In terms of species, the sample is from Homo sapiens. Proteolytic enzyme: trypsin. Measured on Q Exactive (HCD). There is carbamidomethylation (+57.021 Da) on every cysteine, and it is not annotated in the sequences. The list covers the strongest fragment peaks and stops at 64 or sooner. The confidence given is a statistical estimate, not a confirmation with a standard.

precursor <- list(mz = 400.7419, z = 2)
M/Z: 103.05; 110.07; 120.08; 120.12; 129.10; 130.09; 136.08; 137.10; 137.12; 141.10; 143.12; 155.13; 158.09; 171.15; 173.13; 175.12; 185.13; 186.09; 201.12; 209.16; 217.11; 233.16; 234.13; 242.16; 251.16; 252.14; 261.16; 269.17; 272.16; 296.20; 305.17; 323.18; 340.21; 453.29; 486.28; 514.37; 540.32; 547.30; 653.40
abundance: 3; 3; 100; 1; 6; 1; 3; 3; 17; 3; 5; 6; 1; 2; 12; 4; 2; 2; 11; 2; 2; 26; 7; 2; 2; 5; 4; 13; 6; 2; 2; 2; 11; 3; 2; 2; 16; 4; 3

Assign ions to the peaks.
y1 155.13 | y2 269.17 | y3 340.21 | y4 453.29 | y5 540.32 | y6 653.40 | b2 261.16 | y1-H2O 137.12 | y2-H2O 251.16 | y2-NH3 252.14 | y3-NH3 323.18 | a2 233.16 | int AN-CO 158.09 | int LS-CO 173.13 | int LA 185.13 | int AN 186.09 | int LS 201.12 | int SLA 272.16 | imm(F) 120.08

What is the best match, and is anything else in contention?
* FLSLANK(+8.01) (0.99)

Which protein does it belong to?
RING finger protein 207 (RNF207, Q6ZRF8), residues 300 to 306; it is shared, with other genes numbering 1.

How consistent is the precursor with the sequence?
Computed m/z 400.7414, giving +1.1 ppm error.

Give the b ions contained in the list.
b2.

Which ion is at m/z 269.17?
m/z 269.17 is assigned as y2, that is, the last 2 residues (NK), charge 1+.